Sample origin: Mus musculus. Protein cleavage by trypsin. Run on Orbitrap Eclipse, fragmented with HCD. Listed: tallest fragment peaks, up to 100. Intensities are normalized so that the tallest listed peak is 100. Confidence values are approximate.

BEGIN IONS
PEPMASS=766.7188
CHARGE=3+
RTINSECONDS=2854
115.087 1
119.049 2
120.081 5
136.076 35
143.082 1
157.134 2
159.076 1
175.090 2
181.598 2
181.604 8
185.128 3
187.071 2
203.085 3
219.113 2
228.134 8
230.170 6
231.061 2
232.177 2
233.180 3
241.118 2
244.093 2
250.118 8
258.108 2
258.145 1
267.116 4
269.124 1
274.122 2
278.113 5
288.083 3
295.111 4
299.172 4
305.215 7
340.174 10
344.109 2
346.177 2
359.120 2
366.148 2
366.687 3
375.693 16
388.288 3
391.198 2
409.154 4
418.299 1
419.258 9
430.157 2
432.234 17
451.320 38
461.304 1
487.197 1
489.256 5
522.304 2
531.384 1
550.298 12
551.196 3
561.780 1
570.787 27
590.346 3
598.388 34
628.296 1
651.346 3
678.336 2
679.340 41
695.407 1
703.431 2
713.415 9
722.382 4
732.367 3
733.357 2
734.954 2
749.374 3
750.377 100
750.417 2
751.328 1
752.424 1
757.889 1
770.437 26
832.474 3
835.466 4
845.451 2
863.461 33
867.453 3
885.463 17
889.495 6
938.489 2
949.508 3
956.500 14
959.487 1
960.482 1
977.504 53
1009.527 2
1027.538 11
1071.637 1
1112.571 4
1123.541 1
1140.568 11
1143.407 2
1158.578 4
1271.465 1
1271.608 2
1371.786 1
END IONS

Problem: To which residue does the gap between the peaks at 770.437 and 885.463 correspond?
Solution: Peak-to-peak difference 115.026; matches aspartate (D), residue mass 115.027.

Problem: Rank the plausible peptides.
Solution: [TMTpro]-NMEAINYMAADGDFK[TMTpro] - confident, 99%

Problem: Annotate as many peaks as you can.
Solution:
451.32,y1 +K[TMTpro]
598.39,y2 +F
713.42,y3 +D
770.44,y4 +G
885.46,y5 +D
956.50,y6 +A
1027.54,y7 +A
1158.58,y8 +M
419.26,b1 +[TMTpro]-N
550.30,b2 +M
679.34,b3 +E
750.38,b4 +A
863.46,b5 +I
977.50,b6 +N
1140.57,b7 +Y
1271.61,b8 +M
695.41,y3-H2O
752.42,y4-H2O
867.45,y5-H2O
938.49,y6-H2O
1009.53,y7-H2O
570.79,y8-H2O++
732.37,b4-H2O
733.36,b4-NH3
845.45,b5-H2O
959.49,b6-H2O
960.48,b6-NH3
1123.54,b7-NH3
522.30,a2
651.35,a3
722.38,a4
835.47,a5
949.51,a6
1112.57,a7
115.09,int(AA-CO)
143.08,int(AA)
157.13,int(AI-CO)
159.08,int(AD-CO)
175.09,int(MA-CO)
185.13,int(AI)
187.07,int(AD)
203.09,int(MA)
228.13,int(IN)
244.09,int(ADG)
250.12,int(NY-CO)
258.11,int(AAD)
267.12,int(YM-CO)
274.12,int(MAA)
278.11,int(NY)
288.08,int(DGD)
295.11,int(YM)
299.17,int(AIN)
359.12,int(ADGD)
366.15,int(YMA)
391.20,int(INY)
409.15,int(NYM)
120.08,F immonium
136.08,Y immonium
305.22,cleaved tag

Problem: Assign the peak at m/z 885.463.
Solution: The ion y5 accounts for m/z 885.463: the last 5 residues (DGDFK), charge 1+.

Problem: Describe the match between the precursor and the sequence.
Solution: The calculated m/z equals 766.7179; accordingly, the error equals +1.2 ppm.

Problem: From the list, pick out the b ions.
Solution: b1, b2, b3, b4, b5, b6, b7 and b8.